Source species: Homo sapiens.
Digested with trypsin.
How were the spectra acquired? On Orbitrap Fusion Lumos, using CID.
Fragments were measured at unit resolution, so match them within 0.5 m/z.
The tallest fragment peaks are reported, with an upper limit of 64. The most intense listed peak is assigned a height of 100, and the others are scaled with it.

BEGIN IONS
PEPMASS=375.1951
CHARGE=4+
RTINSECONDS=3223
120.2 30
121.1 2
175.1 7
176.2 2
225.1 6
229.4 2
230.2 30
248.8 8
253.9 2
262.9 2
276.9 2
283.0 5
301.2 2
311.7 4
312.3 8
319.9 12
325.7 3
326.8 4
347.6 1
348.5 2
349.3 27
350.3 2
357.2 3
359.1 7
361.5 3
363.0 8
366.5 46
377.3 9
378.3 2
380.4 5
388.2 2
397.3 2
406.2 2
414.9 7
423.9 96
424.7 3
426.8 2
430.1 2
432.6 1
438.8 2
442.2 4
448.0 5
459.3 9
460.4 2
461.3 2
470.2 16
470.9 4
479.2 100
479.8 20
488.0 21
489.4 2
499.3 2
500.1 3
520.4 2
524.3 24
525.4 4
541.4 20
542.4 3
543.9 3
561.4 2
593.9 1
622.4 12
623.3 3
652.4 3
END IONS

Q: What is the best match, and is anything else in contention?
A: (tmt)-FFQSHYFHR
Confidence in the match: confident

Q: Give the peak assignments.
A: y1 +R (175.1) | y2 +H (312.3) | y3 +F (459.3) | y3++ (230.2) | y4 +Y (622.4) | y4++ (311.7) | y5++ +H (380.4) | y6++ +S (423.9) | y7++ +Q (488.0) | b1 +(tmt)-F (377.3) | b2 +F (524.3) | b3 +Q (652.4) | b6++ +SHY (520.4) | a1 (349.3) | imm. F (120.2) | b1 M+1 (378.3) | y3 M+1 (460.4) | b2 M+1 (525.4) | y4 M+1 (623.3)

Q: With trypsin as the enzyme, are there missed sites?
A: No site was missed.